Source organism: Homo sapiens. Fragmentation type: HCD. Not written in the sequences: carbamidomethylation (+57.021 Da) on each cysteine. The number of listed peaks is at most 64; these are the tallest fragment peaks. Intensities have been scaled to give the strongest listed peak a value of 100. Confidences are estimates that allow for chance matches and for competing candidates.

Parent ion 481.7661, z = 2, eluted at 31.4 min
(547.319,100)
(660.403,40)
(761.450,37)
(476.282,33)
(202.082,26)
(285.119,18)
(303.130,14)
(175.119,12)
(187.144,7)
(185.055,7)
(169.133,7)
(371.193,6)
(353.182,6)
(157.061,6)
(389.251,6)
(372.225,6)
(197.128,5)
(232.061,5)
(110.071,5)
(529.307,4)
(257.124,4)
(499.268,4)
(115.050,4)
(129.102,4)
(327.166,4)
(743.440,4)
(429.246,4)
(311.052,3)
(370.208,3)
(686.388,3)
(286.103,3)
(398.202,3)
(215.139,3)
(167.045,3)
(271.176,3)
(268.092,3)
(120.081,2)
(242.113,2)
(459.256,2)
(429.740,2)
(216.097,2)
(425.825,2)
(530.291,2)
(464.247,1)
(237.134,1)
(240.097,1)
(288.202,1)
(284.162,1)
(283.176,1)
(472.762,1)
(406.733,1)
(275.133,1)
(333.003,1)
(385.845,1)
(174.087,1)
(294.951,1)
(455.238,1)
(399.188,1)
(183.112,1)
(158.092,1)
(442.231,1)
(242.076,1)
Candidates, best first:
1. SNTLASTLR (99%)
Mass error: -1.7 ppm
Matched intensity: 79%
Bond coverage: 7 of 8
From protein: Kelch-like protein 33 (KLHL33, A6NCF5)
Protein's organism: Homo sapiens
Observed mass: 961.518 Da
Residues the ladder does not order: S1-N2
Interpreted peaks: 175.119 y1, 288.202 y2, 389.251 y3, 476.282 y4, 547.319 y5, 660.403 y6, 761.450 y7, 202.082 b2, 303.130 b3, 158.092 y1-NH3, 271.176 y2-NH3, 372.225 y3-NH3, 459.256 y4-NH3, 529.307 y5-H2O, 530.291 y5-NH3, 743.440 y7-H2O, 429.246 y8-H2O^2, 429.740 y8-NH3^2, 185.055 b2-NH3, 285.119 b3-H2O, 286.103 b3-NH3, 398.202 b4-H2O, 399.188 b4-NH3, 174.087 a2, 275.133 a3, 472.762 parent-H2O^2, 187.144 int TL-CO, 197.128 int TL-H2O, 215.139 int TL, 216.097 int NT